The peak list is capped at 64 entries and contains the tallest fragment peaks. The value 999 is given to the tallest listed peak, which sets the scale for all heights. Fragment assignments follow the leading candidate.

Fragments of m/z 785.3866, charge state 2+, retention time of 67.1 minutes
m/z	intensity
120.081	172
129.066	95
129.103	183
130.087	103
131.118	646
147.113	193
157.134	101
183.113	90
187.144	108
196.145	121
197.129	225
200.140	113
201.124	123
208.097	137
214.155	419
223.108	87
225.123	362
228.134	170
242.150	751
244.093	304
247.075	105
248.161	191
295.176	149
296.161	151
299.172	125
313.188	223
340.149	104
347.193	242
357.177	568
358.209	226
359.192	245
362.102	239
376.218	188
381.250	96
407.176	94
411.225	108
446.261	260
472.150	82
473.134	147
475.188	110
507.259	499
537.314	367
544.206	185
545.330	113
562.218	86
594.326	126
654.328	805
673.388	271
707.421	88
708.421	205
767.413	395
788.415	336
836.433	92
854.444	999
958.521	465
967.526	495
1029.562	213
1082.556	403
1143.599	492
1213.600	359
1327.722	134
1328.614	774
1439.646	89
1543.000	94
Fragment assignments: [(147.113, "y(1) +K"), (248.161, "y(2) +T"), (376.218, "y(3) +Q"), (507.259, "y(4) +M"), (654.328, "y(5) +F"), (767.413, "y(6) +I"), (854.444, "y(7) +S"), (967.526, "y(8) +I"), (1082.556, "y(9) +D"), (1213.600, "y(10) +M"), (1328.614, "y(11) +D"), (242.150, "b(2) +LQ"), (357.177, "b(3) +D"), (129.103, "y(1)-H2O"), (130.087, "y(1)-NH3"), (358.209, "y(3)-H2O"), (359.192, "y(3)-NH3"), (836.433, "y(7)-H2O"), (1439.646, "y(12)-NH3"), (225.123, "b(2)-NH3"), (340.149, "b(3)-NH3"), (214.155, "a(2)"), (183.113, "internal IS-H2O"), (201.124, "internal IS"), (244.093, "internal QD"), (247.075, "internal DM"), (362.102, "internal DMD"), (407.176, "internal FMQ"), (475.188, "internal DMDI"), (120.081, "imm F")]
Likeliest peptide: LQDMDISIFMQTK
Confidence: confident, 99%
Explained intensity: 60%
Cleavages seen: 11 of 12
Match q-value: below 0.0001
Measured neutral mass: 1568.759 Da
Order not shown by the fragments: L1-Q2
Looks chimeric with: QIAINAGLDGAVVAEK (2+), giving b(3) 313.188, y(3) 347.193, y(4) 446.261, y(5) 545.330, y(7) 673.388, y(8) 788.415, y(10) 958.521, y(11) 1029.562, y(12) 1143.599, y(14) 1327.722

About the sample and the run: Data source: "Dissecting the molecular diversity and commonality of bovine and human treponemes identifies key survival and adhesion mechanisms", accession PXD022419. The sample: organism: Treponema phagedenis; material: cell pellet. The proteins had been digested by trypsin. Instrument | Q Exactive.